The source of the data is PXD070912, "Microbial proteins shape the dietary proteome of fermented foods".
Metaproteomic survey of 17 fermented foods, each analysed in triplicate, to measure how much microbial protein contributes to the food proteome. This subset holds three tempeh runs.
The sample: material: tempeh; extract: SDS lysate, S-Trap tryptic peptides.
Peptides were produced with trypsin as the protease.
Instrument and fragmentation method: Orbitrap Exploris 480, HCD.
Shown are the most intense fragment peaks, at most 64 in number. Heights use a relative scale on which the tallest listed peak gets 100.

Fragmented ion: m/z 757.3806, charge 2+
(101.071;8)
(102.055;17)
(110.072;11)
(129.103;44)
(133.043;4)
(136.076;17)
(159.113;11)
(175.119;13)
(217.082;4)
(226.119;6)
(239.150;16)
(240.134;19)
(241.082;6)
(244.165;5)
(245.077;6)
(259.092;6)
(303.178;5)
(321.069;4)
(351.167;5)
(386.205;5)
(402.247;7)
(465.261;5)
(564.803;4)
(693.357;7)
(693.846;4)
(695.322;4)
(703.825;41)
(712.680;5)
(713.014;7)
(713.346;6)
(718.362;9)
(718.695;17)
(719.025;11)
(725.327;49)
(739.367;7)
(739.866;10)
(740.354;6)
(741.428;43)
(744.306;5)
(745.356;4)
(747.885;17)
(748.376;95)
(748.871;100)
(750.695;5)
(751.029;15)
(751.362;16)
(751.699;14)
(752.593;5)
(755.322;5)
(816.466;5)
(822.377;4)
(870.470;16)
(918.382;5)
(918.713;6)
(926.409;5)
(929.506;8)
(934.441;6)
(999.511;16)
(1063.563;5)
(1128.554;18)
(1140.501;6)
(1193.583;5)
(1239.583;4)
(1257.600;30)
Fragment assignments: 175.119 = y1+, 303.178 = y2+, 402.247 = y3+, 741.428 = y6+, 870.470 = y7+, 999.511 = y8+, 1128.554 = y9+, 1257.600 = y10+, 693.357 = y11++, 386.205 = b3+, 1239.583 = y10-H2O+, 239.150 = b2-H2O+, 240.134 = b2-NH3+, 755.322 = b6-H2O+, 101.071 = a1+, 748.376 = prec-H2O++, 748.871 = prec-NH3++, 241.082 = Q[Deamidated]E-H2O internal, 259.092 = Q[Deamidated]E internal, 102.055 = Imm-E
Plausible peptides:
  QKQ[Deamidated]EEEPLEVQR (prob. 0.99)
Modifications: deamidation on Q3
Theoretical neutral mass: 1512.7420 Da
Measured neutral mass: 1512.747 Da
Order taken from the database: P7-E9